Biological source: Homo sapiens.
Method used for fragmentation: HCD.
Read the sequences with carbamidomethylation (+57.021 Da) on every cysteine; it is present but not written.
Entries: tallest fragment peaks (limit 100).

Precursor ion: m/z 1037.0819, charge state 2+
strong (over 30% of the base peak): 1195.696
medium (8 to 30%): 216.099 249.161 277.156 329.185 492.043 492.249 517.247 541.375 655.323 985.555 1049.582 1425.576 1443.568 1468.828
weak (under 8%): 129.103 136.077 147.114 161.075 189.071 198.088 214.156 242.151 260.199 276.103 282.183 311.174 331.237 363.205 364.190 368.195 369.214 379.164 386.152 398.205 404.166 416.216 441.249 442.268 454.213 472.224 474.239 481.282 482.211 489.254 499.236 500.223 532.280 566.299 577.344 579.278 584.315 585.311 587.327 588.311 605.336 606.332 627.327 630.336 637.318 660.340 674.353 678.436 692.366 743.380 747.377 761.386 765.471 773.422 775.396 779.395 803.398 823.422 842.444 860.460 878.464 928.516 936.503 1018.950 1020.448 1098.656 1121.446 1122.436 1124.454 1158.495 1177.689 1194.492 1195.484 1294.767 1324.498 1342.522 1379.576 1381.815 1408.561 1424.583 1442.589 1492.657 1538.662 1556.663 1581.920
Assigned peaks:
ion	m/z
y1	147.114
y2	260.199
y5	541.375
y6	678.436
y7	765.471
y9	985.555
y11	1195.696
y12	1294.767
y14	1468.828
y15	1581.920
b2	277.156
b3	364.190
b4	492.249
b5	605.336
b6	692.366
b7	779.395
b8	878.464
y1-H2O	129.103
y11-H2O	1177.689
b4-H2O	474.239
b5-H2O	587.327
b5-NH3	588.311
b6-H2O	674.353
b7-H2O	761.386
b8-H2O	860.460
a2	249.161
int(SQ-H2O)	198.088
int(QI-CO)	214.156
int(SQ)	216.099
int(QI)	242.151
int(PAL)	282.183
int(SQI-H2O)	311.174
int(SQI)	329.185
int(YSQ)	379.164
int(SQIS)	416.216
int(PIGYSH)	655.323
imm(Y)	136.077
Possible identities: {"LYSQISSVPIGYSHPALLK": "99%"}
Share of listed intensity explained: 57%
Bond coverage: 13 of 18
Observed mass: 2072.149 Da